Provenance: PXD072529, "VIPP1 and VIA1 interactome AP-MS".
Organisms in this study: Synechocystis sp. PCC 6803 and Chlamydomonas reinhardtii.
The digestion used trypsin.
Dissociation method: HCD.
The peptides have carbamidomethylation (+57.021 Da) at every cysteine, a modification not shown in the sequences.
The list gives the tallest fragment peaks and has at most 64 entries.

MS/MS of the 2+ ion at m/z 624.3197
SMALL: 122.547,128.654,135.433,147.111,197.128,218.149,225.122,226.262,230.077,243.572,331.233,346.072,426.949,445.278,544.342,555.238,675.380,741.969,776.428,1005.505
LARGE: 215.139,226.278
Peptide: ELDNTMVNIAK - 99%
Modified residues: none
Theoretical neutral mass: 1246.6227 Da
Precursor mass error: +1.7 ppm
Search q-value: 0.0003
From protein: Uncharacterized protein (CHLRE_12g494100v5, A0A2K3D1T9)
Precursor neutral mass: 1246.625 Da
Residues whose order the peaks leave open: E1-L2, D3-N4
Fragment matches: y1 = 147.111 | a2 = 215.139 | y2 = 218.149 | b2-H2O = 225.122 | int(DN) = 230.077 | y3 = 331.233 | y4 = 445.278 | y5 = 544.342 | b5-H2O = 555.238 | y6 = 675.380 | y7 = 776.428 | y9 = 1005.505